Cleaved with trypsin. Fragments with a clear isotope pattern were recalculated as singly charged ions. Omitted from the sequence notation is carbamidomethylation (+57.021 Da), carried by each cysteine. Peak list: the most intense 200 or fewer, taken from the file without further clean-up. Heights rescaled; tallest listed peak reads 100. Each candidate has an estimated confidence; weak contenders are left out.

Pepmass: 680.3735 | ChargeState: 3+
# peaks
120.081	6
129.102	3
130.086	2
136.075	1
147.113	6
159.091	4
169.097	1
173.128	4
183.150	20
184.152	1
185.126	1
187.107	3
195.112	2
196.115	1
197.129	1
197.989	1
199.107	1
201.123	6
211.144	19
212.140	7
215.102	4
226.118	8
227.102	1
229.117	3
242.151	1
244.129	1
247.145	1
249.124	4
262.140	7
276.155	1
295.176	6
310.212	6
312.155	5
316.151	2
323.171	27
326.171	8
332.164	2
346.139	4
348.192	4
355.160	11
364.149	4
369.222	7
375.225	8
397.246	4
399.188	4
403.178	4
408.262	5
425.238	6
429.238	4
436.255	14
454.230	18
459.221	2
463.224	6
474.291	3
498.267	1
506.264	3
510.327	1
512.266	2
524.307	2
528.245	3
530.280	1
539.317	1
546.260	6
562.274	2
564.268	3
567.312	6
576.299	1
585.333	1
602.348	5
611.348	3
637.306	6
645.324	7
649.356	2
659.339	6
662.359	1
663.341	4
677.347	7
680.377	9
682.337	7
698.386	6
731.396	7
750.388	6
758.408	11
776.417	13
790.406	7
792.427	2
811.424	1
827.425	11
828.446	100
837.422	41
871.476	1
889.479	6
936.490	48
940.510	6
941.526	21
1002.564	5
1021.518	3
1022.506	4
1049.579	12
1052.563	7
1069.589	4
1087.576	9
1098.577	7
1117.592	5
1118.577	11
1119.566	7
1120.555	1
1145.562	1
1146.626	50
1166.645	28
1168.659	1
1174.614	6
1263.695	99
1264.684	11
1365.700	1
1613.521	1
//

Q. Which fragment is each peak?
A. 120.081 (F immonium); 129.102 (y1-H2O); 130.086 (y1-NH3); 147.113 (y1); 173.128 (a2); 183.150 (int(LP-CO)); 184.152 (int(LP-CO) 13C); 195.112 (int(PP)); 197.129 (int(VP)); 199.107 (int(PE-CO)); 201.123 (b2); 211.144 (int(LP)); 226.118 (int(PQ)); 227.102 (int(PE)); 229.117 (int(LD)); 242.151 (int(QL)); 244.129 (y2-H2O); 247.145 (int(FV)); 249.124 (int(TF)); 262.140 (y2); 316.151 (int(SLD)); 323.171 (int(PPQ)); 346.139 (int(DTF-H2O)); 348.192 (int(TFV)); 355.160 (int(PEQ)); 364.149 (int(DTF)); 375.225 (y3); 429.238 (b4); 436.255 (int(PPQL)); 454.230 (int(PEQV)); 474.291 (y4); 512.266 (b5-H2O); 530.280 (b5); 567.312 (int(PEQVI)); 602.348 (y5); 649.356 (a6); 659.339 (b6-H2O); 677.347 (b6); 682.337 (int(PEQVID)); 731.396 (y6); 758.408 (b7-H2O); 776.417 (b7); 811.424 (y7-NH3); 828.446 (y7); 941.526 (y8); 1052.563 (y9-NH3); 1069.589 (y9); 1098.577 (b10); 1166.645 (y10); 1263.695 (y11)

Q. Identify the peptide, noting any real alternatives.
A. LSLDTFVPPQLPEQVIDK (very strong)

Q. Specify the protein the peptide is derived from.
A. Rab11 family-interacting protein 2-like (LOC113496612, A0A7E5VTP8, Trichoplusia ni), residues 301 to 318.

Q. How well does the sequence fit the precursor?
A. We calculate m/z 680.3735, so the error is 0.0 ppm.

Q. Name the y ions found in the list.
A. y1, y2, y3, y4, y5, y6, y7, y8, y9, y10 and y11.